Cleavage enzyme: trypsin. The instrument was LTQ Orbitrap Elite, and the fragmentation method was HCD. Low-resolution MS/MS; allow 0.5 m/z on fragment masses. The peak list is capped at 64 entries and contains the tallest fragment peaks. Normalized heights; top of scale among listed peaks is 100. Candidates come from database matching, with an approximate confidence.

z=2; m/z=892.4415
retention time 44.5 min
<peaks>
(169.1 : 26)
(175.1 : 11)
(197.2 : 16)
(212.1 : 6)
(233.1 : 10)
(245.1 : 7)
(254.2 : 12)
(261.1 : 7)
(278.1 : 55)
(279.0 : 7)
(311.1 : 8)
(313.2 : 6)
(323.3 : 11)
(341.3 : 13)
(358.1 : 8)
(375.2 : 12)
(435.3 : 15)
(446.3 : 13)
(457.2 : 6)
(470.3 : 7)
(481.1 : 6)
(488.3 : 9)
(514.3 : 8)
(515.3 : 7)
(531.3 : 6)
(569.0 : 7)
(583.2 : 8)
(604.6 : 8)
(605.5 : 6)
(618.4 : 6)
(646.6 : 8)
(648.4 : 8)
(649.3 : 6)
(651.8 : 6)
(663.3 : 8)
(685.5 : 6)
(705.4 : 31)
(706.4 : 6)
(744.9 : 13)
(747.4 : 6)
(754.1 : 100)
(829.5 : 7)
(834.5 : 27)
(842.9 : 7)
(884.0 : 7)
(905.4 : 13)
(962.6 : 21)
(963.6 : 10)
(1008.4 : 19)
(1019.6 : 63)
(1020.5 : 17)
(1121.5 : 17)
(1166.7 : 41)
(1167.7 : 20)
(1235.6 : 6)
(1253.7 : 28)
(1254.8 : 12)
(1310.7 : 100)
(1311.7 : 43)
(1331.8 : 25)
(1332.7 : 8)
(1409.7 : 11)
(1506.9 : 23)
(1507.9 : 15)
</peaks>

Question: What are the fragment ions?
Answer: y1 at 175.1, y3 at 435.3, y6 at 648.4, y7 at 705.4, y8 at 834.5, y9 at 905.4, y10 at 962.6, y11 at 1019.6, y12 at 1166.7, y13 at 1253.7, y14 at 1310.7, y15 at 1409.7, y16 at 1506.9, y16^2+ at 754.1, b2 at 278.1, b3 at 375.2, b5 at 531.3, b6 at 618.4, y13-H2O at 1235.6, y16-H2O^2+ at 744.9, b2-NH3 at 261.1, b3-NH3 at 358.1, b4-NH3 at 457.2, b5-NH3 at 514.3, b7-H2O at 747.4, b15-H2O at 1331.8, a4 at 446.3, y7 iso1 at 706.4, y10 iso1 at 963.6, y11 iso1 at 1020.5, y12 iso1 at 1167.7, y13 iso1 at 1254.8, y14 iso1 at 1311.7, y16 iso1 at 1507.9

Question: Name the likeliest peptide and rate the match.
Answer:
1. YNPVGSFGGAEGGGVFIR [very high, 99%]

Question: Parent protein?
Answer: TonB-dependent receptor (DVU_0100, Q72FW3, Nitratidesulfovibrio vulgaris), residues 89 to 106.